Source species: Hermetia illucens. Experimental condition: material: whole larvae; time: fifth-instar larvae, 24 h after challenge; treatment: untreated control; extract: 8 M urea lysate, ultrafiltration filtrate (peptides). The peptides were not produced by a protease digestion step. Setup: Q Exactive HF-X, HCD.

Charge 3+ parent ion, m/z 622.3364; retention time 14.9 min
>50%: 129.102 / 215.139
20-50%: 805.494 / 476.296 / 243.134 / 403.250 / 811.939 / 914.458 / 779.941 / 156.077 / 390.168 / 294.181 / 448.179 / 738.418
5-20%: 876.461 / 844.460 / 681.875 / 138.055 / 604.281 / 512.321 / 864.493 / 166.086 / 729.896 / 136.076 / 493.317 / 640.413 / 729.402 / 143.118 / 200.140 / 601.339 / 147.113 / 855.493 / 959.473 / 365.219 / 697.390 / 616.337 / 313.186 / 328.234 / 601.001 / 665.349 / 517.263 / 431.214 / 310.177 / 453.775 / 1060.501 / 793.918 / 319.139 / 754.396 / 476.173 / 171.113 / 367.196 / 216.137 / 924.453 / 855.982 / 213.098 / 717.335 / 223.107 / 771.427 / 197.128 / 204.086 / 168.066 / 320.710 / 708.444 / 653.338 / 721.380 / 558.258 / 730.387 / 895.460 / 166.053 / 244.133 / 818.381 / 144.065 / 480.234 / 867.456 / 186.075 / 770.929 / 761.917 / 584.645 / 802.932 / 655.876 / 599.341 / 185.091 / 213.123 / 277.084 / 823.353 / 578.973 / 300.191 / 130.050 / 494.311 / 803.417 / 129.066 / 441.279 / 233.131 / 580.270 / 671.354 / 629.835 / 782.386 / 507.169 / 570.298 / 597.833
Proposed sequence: LEM[Oxidation]IGRNETPSKKAKF
Confidence: 0.99
Alternative assignments: none
Mods: oxidation on M3
Chemical formula: C81H137N23O25S
Share of listed intensity explained: 43%
Bonds covered: 11 of 15
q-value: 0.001
From protein: Myofilin (HERILL_LOCUS15006, A0A7R8V4S6)
Species: Hermetia illucens
Residues the ladder does not order: G5-E8, S11-K12
Annotation:
166.086,y1+
215.139,a2+
243.134,b2+
294.181,y2+
313.186,PSK internal
328.234,KKA internal
365.219,y3+
390.168,b3+
403.250,y7++
441.279,PSKK internal
453.775,y8++
480.234,b8++
493.317,y4+
512.321,PSKKA internal
584.645,y15+++
601.001,prec-CH4SO+++
601.339,prec-CH4SO+++ isotope
616.337,prec-H2O+++
640.413,PSKKAK internal
681.875,y12++
708.444,y6+
738.418,y13++
779.941,y14-CH4SO++
802.932,y14-H2O++
803.417,y14-NH3++
805.494,y7+
811.939,y14++
844.460,y15-CH4SO++
867.456,y15-H2O++
876.461,y15++
895.460,b8-CH4SO+
959.473,b8+
1060.501,b9+